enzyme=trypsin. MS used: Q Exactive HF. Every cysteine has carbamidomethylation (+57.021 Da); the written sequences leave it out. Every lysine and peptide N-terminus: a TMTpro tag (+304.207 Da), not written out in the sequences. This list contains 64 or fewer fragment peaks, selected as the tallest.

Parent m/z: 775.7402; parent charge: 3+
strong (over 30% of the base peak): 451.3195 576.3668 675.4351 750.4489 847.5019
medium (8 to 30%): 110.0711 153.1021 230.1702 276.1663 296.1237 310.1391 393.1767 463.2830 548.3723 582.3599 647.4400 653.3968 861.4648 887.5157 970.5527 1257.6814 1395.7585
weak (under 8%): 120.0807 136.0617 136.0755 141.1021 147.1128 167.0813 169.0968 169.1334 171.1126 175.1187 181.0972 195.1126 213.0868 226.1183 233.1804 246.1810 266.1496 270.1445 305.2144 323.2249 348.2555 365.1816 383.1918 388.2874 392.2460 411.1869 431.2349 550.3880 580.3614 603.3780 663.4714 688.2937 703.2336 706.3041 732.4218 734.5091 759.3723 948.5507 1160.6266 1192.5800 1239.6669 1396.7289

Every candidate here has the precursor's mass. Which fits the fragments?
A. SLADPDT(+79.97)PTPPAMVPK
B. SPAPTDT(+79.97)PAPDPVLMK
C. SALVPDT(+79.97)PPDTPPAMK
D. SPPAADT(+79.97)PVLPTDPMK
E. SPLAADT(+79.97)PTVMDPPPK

C
Ion types: b and y; matched: 5 for A, 3 for B, 13 for C, 3 for D and 3 for E.

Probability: 0.99
Identified fragments:
ion	m/z
y5	847.5019
b4	675.4351
b3	576.3668
y4	750.4489
y1	451.3195
b2	463.2830
b7-H3PO4	970.5527
y2	582.3599
y3	653.3968
y9	1257.6814
a4	647.4400
internal-PPD	310.1391
a3	548.3723
b6	887.5157
whole tag	305.2144
internal-PPDT	411.1869
internal-PA	169.0968
internal-PD	213.0868
y6	948.5507
b1	392.2460
y8	1160.6266
y9-H2O	1239.6669
internal-PA-CO	141.1021
internal-PP	195.1126
internal-PDT(+79.97)PPD	703.2336
internal-PPA	266.1496